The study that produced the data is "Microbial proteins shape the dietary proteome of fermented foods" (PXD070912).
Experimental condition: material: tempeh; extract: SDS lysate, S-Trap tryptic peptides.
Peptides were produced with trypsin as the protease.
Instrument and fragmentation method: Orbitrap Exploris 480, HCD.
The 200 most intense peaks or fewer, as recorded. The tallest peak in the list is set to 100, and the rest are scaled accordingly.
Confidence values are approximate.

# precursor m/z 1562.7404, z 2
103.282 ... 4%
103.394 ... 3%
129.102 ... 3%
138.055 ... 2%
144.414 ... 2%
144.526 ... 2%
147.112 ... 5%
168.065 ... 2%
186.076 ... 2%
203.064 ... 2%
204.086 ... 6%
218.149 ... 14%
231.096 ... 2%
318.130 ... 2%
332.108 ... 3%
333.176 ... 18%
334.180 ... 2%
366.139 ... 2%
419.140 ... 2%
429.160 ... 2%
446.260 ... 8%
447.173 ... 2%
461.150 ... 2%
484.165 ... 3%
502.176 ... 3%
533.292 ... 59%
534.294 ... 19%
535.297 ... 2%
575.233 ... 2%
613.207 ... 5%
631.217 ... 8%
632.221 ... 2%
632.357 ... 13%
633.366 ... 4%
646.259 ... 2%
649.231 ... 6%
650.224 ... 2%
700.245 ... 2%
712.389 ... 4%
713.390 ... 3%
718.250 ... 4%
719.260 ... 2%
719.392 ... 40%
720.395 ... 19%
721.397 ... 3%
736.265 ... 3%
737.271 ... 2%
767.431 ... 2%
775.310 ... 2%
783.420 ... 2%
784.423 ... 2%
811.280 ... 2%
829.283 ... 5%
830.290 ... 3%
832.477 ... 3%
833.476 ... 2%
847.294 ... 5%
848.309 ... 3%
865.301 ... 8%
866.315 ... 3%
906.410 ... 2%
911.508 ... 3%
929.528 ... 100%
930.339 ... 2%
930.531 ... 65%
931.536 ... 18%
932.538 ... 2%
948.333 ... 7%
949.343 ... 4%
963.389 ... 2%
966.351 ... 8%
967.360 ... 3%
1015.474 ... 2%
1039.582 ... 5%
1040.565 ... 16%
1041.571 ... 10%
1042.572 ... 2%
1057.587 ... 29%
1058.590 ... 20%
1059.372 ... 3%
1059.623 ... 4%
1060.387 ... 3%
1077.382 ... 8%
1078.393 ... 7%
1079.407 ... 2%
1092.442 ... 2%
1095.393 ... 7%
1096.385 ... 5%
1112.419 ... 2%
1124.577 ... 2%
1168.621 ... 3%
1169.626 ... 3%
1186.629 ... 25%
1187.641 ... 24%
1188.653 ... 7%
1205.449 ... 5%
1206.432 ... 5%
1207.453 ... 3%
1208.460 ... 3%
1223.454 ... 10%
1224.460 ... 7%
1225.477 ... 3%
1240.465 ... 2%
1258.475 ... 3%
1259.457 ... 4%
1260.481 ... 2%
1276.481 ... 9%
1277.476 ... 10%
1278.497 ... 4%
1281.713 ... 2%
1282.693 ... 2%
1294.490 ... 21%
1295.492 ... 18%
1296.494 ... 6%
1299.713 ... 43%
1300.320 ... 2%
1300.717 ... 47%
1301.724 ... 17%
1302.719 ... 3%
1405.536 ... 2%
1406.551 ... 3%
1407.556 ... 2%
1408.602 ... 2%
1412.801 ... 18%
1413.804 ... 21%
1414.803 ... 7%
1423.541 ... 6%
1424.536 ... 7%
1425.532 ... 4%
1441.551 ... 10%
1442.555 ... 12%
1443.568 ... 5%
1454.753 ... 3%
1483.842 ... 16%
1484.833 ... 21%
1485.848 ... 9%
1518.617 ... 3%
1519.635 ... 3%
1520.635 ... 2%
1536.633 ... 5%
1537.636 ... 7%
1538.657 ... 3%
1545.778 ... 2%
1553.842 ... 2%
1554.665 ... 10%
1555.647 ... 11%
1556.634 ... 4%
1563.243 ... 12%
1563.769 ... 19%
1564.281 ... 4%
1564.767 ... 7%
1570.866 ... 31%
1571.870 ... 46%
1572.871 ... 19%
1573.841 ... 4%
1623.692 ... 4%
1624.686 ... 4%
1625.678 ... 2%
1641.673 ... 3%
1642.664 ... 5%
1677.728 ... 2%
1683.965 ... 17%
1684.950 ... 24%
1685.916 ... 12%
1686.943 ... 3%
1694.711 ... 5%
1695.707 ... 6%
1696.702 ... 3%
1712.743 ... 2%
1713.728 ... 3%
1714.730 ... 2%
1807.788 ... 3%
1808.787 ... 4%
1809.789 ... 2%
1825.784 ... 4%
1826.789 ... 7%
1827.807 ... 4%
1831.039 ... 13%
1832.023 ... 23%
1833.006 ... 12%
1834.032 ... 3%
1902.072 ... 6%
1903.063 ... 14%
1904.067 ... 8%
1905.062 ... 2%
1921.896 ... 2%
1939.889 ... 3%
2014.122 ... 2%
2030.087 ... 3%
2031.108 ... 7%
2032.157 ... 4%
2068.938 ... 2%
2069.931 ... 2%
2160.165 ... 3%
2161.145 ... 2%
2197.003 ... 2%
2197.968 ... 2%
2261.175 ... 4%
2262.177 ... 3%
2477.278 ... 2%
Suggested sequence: SDESTESETEQAFLSAILEQPISVSIDAK
Reliability: very likely, 90%
Modified residues: none; Theoretical neutral mass: 3123.4983 Da; Matched intensity: 76%; Backbone bonds with an ion: 26 of 28; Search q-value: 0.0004; Observed mass: 3123.466 Da; Cleavage: one end was not made by the enzyme; Stretches of unproven order: S1-D2, T5-E6
Assigned peaks:
y1 147.112
y2 218.149
y3 333.176
y4 446.260
y5 533.292
y6 632.357
y7 719.392
y8 832.477
y9 929.528
y10 1057.587
y11 1186.629
y12 1299.713
y13 1412.801
y14 1483.842
y15 1570.866
y16 1683.965
y18 1902.072
b2 203.064
b3 332.108
b4 419.140
b6 649.231
b7 736.265
b8 865.301
b9 966.351
b10 1095.393
b11 1223.454
b12 1294.490
b13 1441.551
b15 1641.673
b17 1825.784
y1-H2O 129.102
y9-H2O 911.508
y10-H2O 1039.582
y10-NH3 1040.565
y11-H2O 1168.621
y12-H2O 1281.713
y12-NH3 1282.693
y15-NH3 1553.842
b5-H2O 502.176
b6-H2O 631.217
b7-H2O 718.250
b8-H2O 847.294
b9-H2O 948.333
b10-H2O 1077.382
b11-H2O 1205.449
b11-NH3 1206.432
b12-H2O 1276.481
b12-NH3 1277.476
b13-H2O 1423.541
b13-NH3 1424.536
b14-H2O 1536.633
b16-H2O 1694.711
b17-H2O 1807.788
b17-NH3 1808.787
int(TE) 231.096
int(EST) 318.130
int(ESTE) 447.173
y3 isotope 334.180
y5 isotope 534.294
y5 2nd isotope 535.297
b6-H2O isotope 632.221
y6 isotope 633.366
b7-H2O isotope 719.260
y7 isotope 720.395
y7 2nd isotope 721.397
b7 isotope 737.271
y8 isotope 833.476
y9 isotope 930.531
y9 2nd isotope 931.536
y9 3rd isotope 932.538
b9-H2O isotope 949.343
b9 isotope 967.360
y10-NH3 isotope 1041.571
y10-NH3 2nd isotope 1042.572
y10 isotope 1058.590
b10-H2O isotope 1078.393
y11-H2O isotope 1169.626
y11 isotope 1187.641
y11 2nd isotope 1188.653
b11 isotope 1224.460
b12 isotope 1295.492
b12 2nd isotope 1296.494
y12 isotope 1300.717
y12 2nd isotope 1301.724
y12 3rd isotope 1302.719
y13 isotope 1413.804
y13 2nd isotope 1414.803
b13-NH3 isotope 1425.532
b13 isotope 1442.555
b13 2nd isotope 1443.568
y14 isotope 1484.833
y14 2nd isotope 1485.848
b14-H2O isotope 1537.636
y15 isotope 1571.870
y15 2nd isotope 1572.871
b15 isotope 1642.664
b16-H2O isotope 1695.707
b16-H2O 2nd isotope 1696.702
b17-NH3 isotope 1809.789
b17 isotope 1826.789
b17 2nd isotope 1827.807
y18 isotope 1903.063
y18 2nd isotope 1904.067
y18 3rd isotope 1905.062